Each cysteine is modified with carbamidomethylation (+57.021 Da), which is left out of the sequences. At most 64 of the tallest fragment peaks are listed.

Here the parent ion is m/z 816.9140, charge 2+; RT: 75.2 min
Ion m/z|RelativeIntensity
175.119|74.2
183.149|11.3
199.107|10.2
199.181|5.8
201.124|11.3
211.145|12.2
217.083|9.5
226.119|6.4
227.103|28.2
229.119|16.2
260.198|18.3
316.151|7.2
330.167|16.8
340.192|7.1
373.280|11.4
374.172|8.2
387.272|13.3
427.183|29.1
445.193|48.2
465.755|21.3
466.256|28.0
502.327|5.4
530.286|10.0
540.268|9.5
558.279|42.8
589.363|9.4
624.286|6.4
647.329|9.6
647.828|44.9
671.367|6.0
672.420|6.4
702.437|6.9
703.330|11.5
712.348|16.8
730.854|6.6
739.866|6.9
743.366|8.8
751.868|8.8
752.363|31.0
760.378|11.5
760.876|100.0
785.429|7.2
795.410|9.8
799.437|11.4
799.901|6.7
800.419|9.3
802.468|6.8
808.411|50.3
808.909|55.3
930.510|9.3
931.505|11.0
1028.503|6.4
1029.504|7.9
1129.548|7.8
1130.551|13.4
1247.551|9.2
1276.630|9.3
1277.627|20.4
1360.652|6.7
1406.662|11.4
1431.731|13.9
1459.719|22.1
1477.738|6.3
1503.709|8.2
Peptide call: IPEFTDEERELVR
Certainty: very strong, 99%
Modified residues: none; Formula: C71H113N19O25; Intensity explained: 32%; Bond coverage: 7 of 12; Source protein: Cytosolic beta-glucosidase (A0A8R2R4L7); Residues: 308-320; Species: Bombyx mori
Peak annotations:
175.119 → y1
183.149 → a2
211.145 → b2
340.192 → b3
374.172 → int. PEF
387.272 → y3
465.755 → y7(2+)
647.329 → y10(2+)
672.420 → y5
703.330 → b6
751.868 → y12-NH3(2+)
760.378 → y12(2+)
808.411 → parent-NH3(2+)
808.909 → parent-NH3(2+) M+1
930.510 → y7
1028.503 → y8-NH3
1029.504 → y8-NH3 M+1
1129.548 → y9-NH3
1276.630 → y10-NH3

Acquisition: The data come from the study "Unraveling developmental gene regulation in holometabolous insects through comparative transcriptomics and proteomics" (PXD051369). Origin (species): Bombyx mori. Protein cleavage by trypsin. Which instrument and fragmentation? Orbitrap Exploris 480 and HCD.